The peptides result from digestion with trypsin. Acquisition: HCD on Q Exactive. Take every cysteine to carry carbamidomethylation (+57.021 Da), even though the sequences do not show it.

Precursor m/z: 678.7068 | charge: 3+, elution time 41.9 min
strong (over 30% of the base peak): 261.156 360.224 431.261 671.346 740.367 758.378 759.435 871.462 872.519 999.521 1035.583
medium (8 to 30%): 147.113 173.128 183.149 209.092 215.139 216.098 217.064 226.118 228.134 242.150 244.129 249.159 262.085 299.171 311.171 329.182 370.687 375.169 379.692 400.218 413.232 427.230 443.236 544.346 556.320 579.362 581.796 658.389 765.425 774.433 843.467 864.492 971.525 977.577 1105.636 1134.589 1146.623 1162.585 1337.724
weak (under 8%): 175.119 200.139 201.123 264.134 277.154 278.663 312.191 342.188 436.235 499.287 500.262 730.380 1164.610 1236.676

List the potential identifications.
* RGQTLDSLQYLTNLAVNK: confident

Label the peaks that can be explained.
147.113 -> y1 +K, 261.156 -> y2 +N, 360.224 -> y3 +V, 431.261 -> y4 +A, 544.346 -> y5 +L, 658.389 -> y6 +N, 759.435 -> y7 +T, 872.519 -> y8 +L, 1035.583 -> y9 +Y, 342.188 -> b3 +RGQ, 443.236 -> b4 +T, 556.320 -> b5 +L, 278.663 -> b5²⁺, 671.346 -> b6 +D, 758.378 -> b7 +S, 379.692 -> b7²⁺, 871.462 -> b8 +L, 436.235 -> b8²⁺, 999.521 -> b9 +Q, 500.262 -> b9²⁺, 1162.585 -> b10 +Y, 581.796 -> b10²⁺, 244.129 -> y2-NH3, 1146.623 -> y10-NH3, 740.367 -> b7-H2O, 370.687 -> b7-H2O²⁺, 427.230 -> b8-H2O²⁺, 730.380 -> a7, 843.467 -> a8, 971.525 -> a9, 1134.589 -> a10, 173.128 -> internal SL-CO, 200.139 -> internal NL-CO, 201.123 -> internal SL, 215.139 -> internal TL, 216.098 -> internal TN, 228.134 -> internal NL, 242.150 -> internal LQ, 249.159 -> internal YL-CO, 277.154 -> internal YL, 299.171 -> internal NLA, 311.171 -> internal SLQ-H2O, 329.182 -> internal SLQ, 400.218 -> internal GQTL
Looks chimeric with: M[Oxidation]NLNPITMQLVADKYIR (3+), giving 175.119 -> y1, 262.085 -> b2, 375.169 -> b3, 579.362 -> y4, 765.425 -> y6, 864.492 -> y7, 977.577 -> y8, 1105.636 -> y9, 1236.676 -> y10, 1337.724 -> y11